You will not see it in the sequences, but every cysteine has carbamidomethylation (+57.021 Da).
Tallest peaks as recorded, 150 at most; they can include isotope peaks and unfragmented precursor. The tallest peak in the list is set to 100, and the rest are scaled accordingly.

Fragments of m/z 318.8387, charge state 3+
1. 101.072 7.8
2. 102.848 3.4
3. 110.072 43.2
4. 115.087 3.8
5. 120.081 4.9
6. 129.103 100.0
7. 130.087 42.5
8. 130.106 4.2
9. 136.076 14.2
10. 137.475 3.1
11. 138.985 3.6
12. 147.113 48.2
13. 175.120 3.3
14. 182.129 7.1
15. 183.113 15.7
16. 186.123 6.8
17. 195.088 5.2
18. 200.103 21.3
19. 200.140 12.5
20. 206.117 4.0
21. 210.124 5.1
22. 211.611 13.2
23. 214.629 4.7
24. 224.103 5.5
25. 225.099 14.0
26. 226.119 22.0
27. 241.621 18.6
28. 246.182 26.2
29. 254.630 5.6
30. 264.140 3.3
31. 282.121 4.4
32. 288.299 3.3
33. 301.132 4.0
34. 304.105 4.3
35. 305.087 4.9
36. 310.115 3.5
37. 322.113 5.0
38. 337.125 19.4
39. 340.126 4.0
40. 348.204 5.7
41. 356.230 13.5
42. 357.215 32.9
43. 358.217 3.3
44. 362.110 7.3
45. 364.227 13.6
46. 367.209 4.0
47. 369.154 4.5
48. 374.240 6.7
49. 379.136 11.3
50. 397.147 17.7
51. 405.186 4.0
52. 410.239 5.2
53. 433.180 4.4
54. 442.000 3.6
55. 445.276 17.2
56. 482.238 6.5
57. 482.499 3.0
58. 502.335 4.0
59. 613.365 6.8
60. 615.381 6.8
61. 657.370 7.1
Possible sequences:
1. DSHGIAQVK - near certain
Mods: none | Error: +1.3 ppm | Intensity explained: 57% | Source protein: 40S ribosomal protein S13 (NCU03038, Q7SDH0) | Residues: 56-64 | Taxon: Neurospora crassa | Precursor neutral mass: 953.494 Da
What each peak is: 147.113 [y1]; 246.182 [y2]; 374.240 [y3]; 445.276 [y4]; 615.381 [y6]; 340.126 [b3]; 397.147 [b4]; 129.103 [y1-18]; 130.087 [y1-17]; 356.230 [y3-18]; 357.215 [y3-17]; 214.629 [y4-17(2+)]; 322.113 [b3-18]; 379.136 [b4-18]; 369.154 [a4]; 282.121 [int. SHG]; 101.072 [Imm-Q]; 110.072 [Imm-H]; 130.106 [y1-18+i]; 358.217 [y3-17+i]

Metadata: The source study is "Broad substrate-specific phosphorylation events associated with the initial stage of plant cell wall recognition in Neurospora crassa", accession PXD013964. Taxon: Neurospora crassa. Experimental condition: strain: FGSC 2489; genotype: wild type; medium: Vogel's salts, pre-grown on 2% sucrose; treatment: D-xylose; dose: 2 mM; time: 2 minute. The protein sample was treated with trypsin for digestion. Instrument: Q Exactive.